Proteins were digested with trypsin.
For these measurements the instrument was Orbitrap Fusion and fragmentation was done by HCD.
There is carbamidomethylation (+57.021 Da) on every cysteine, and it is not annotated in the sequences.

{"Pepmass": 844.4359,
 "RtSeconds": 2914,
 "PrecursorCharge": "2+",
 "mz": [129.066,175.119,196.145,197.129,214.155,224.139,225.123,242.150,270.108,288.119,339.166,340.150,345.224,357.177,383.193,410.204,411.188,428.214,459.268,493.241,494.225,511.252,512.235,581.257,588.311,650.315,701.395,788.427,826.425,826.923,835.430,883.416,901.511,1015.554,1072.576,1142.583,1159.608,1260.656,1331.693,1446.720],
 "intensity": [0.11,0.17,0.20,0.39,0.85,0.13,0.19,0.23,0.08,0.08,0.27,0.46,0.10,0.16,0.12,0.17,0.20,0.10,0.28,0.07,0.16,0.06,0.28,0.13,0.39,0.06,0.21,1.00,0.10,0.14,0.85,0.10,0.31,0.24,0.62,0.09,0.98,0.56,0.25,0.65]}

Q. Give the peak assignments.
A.
mz,ion
175.12,y1
345.22,y3
459.27,y4
588.31,y5
701.40,y6
788.43,y7
901.51,y8
1015.55,y9
1072.58,y10
1159.61,y11
1260.66,y12
1331.69,y13
1446.72,y14
242.15,b2
357.18,b3
428.21,b4
1142.58,y11-NH3
224.14,b2-H2O
225.12,b2-NH3
339.17,b3-H2O
340.15,b3-NH3
410.20,b4-H2O
411.19,b4-NH3
511.25,b5-H2O
512.24,b5-NH3
883.42,b9-NH3
214.16,a2
835.43,prec-H2O^2
270.11,int. DAT-H2O
288.12,int. DAT

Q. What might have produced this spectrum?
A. QIDATSGNISIENGLR
ID confidence: very high

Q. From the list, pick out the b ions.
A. b2, b3 and b4.